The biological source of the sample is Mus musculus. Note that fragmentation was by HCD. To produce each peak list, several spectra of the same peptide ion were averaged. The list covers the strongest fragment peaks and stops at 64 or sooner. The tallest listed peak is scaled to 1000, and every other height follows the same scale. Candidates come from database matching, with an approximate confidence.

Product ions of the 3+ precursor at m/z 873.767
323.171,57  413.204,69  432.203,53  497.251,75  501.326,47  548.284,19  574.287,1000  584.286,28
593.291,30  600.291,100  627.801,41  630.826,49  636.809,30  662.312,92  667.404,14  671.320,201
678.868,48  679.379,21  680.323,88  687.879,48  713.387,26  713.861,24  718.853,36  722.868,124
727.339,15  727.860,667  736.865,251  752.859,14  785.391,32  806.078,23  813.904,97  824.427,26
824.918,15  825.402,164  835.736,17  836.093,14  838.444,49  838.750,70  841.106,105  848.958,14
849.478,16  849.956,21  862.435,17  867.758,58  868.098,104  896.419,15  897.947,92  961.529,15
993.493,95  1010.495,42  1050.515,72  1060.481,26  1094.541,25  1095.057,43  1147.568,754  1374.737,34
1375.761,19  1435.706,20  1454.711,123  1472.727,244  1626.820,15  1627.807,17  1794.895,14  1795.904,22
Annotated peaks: y3+ = 432.203 | y5+ = 600.291 | y7+ = 825.402 | y7++ = 413.204 | y9+ = 993.493 | y9++ = 497.251 | y10+ = 1050.515 | y11+ = 1147.568 | y11++ = 574.287 | y12++ = 630.826 | b3+ = 501.326 | b9++ = 593.291 | b10++ = 636.809 | b11++ = 680.323 | b12+ = 1472.727 | b12++ = 736.865 | b13++ = 785.391 | b14++ = 813.904 | b15++ = 862.435 | b16+ = 1794.895 | b16++ = 897.947 | b18++ = 1010.495 | b20++ = 1094.541 | b5-H2O+ = 667.404 | b9-H2O++ = 584.286 | b10-H2O++ = 627.801 | b11-H2O++ = 671.320 | b12-H3PO4+ = 1374.737 | b12-H2O+ = 1454.711 | b12-H3PO4++ = 687.879 | b12-H2O++ = 727.860 | b16-H3PO4++ = 848.958 | precursor-H3PO4+++ = 841.106 | precursor-H2O+++ = 867.758 | precursor-NH3+++ = 868.098 | PQP internal = 323.171 | PGPAPQ internal = 548.284 | b20++ isotope = 1095.057 | b12-H3PO4+ isotope = 1375.761 | b16+ isotope = 1795.904
What it could be:
#1 [+144.1021]-LSRPSYGS[+79.9663]ISSLPGPAPQPAPC[+57.0215]R (about even, 50%)
#2 [+144.1021]-LSRPSYGSIS[+79.9663]SLPGPAPQPAPC[+57.0215]R (less likely, 20%)
#3 [+144.1021]-LSRPS[+79.9663]YGSISSLPGPAPQPAPC[+57.0215]R (less likely, 15%)
#4 [+144.1021]-LSRPSY[+79.9663]GSISSLPGPAPQPAPC[+57.0215]R (less likely, 10%)
Localization is not certain.